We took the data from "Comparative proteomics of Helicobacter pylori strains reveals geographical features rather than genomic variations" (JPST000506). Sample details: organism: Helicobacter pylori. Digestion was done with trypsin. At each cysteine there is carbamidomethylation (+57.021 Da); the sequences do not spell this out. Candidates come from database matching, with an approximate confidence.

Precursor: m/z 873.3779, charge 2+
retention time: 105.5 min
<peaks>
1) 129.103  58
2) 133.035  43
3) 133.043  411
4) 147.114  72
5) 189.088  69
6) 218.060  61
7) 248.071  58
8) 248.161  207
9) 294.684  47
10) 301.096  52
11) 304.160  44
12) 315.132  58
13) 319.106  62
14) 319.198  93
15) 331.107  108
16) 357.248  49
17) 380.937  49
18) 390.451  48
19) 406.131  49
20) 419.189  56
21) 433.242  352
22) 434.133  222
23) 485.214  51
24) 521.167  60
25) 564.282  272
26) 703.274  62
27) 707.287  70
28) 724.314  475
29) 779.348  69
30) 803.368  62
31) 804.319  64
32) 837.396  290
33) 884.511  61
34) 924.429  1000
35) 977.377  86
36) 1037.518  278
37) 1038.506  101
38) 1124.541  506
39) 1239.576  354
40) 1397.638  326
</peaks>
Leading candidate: TSCGTDSLSLCMNATK (99%)
Modified residues: only the fixed ones
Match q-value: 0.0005
Source protein: Outer membrane protein (jhp_0438, Q9ZLY7)
Organism: Helicobacter pylori
Peak identities:
129.103,y1-H2O
133.043,imm C(cam)
147.114,y1
189.088,b2
218.060,int. CG
248.071,int. SC
248.161,y2
301.096,int. CGT-H2O
319.106,int. CGT
319.198,y3
331.107,b3-H2O
433.242,y4
434.133,int. CGTD
564.282,y5
707.287,y6-NH3
724.314,y6
779.348,y14²⁺
804.319,b8-H2O
837.396,y7
924.429,y8
1037.518,y9
1124.541,y10
1239.576,y11
1397.638,y13